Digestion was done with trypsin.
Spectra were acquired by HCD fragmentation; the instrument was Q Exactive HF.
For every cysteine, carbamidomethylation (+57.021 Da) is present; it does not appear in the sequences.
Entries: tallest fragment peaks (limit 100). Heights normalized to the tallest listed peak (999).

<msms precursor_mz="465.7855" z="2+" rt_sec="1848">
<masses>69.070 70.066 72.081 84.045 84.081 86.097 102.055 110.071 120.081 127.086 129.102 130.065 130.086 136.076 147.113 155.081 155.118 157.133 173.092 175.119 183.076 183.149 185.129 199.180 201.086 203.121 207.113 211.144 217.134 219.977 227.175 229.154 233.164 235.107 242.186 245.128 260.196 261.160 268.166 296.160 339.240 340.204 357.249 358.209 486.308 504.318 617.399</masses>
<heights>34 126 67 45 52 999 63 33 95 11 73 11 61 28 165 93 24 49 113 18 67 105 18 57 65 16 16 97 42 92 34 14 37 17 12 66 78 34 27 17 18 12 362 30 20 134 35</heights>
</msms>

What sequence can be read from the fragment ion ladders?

The precursor, m/z 465.7855 with charge state 2+, has neutral mass 929.556 Da.

Take water plus a proton (19.018) as the start and read the y series from the C-terminus:
y1 147.113: +128.095 = K
y2 260.196: +113.083 = L/I
y3 357.249: +97.053 = P
y4 504.318: +147.069 = F
y5 617.399: +113.081 = L/I
From the final y ion to the full peptide (MH+): 313.16 = an unassigned stretch

That gives {313.16}LFPLK; these steps do not settle the rest. L = Leu or Ile.

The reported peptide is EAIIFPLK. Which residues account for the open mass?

Gap 313.16 -> EAI (313.164)
The peptide's calculated mass is 929.559 Da.

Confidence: firm
Fragment assignments: 70.066: Imm-P, 84.045: Imm-E-H2O, 84.081: Imm-K-NH3, 86.097: Imm-L/I, 102.055: a1+, 120.081: Imm-F, 129.102: y1-H2O+, 130.086: y1-NH3+, 147.113: y1+, 157.133: internal AI-CO, 173.092: a2+, 183.076: b2-H2O+, 183.149: internal PL-CO, 185.129: internal AI, 199.180: internal II-CO, 201.086: b2+, 211.144: internal PL, 217.134: internal FP-CO, 227.175: internal II, 233.164: internal IF-CO, 242.186: y2-H2O+, 245.128: internal FP, 260.196: y2+, 261.160: internal IF, 296.160: b3-H2O+, 339.240: y3-H2O+, 357.249: y3+, 358.209: internal IFP, 486.308: y4-H2O+, 504.318: y4+, 617.399: y5+